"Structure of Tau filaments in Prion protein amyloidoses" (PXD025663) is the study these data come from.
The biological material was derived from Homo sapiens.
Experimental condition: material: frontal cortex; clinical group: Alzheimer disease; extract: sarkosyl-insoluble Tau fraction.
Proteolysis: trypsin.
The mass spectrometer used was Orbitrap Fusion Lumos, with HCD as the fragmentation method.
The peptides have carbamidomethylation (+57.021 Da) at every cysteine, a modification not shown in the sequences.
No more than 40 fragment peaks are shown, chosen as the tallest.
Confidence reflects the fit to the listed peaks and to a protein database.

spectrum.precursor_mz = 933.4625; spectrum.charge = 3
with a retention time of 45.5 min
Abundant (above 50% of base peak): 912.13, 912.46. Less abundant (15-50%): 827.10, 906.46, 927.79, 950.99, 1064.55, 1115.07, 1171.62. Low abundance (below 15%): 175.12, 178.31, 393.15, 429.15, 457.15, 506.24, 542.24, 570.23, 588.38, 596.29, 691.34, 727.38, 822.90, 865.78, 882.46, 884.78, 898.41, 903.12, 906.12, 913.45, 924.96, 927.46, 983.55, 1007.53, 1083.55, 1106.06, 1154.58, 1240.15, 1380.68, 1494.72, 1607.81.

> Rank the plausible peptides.
M(ox)GDHLTNLHRLGGPEAGLGEYLFER
ID confidence: 0.99

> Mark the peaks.
175.12 is y1 | 727.38 is y5 | 913.45 is y7 | 1083.55 is y9 | 1154.58 is y10 | 1380.68 is y12 | 1494.72 is y14 | 1607.81 is y15 | 882.46 is y16^2+ | 950.99 is y17^2+ | 1007.53 is y18^2+ | 1064.55 is y19^2+ | 1115.07 is y20^2+ | 1171.62 is y21^2+ | 1240.15 is y22^2+ | 827.10 is y22^3+ | 457.15 is b4 | 570.23 is b5 | 898.41 is b8 | 596.29 is b10^2+ | 822.90 is b15^2+ | 1106.06 is y20-H2O^2+ | 393.15 is b4-CH4SO | 506.24 is b5-CH4SO | 429.15 is a4 | 542.24 is a5 | 912.13 is precursor-CH4SO^3+ | 927.46 is precursor-H2O^3+ | 927.79 is precursor-NH3^3+ | 912.46 is precursor-CH4SO^3+ 13C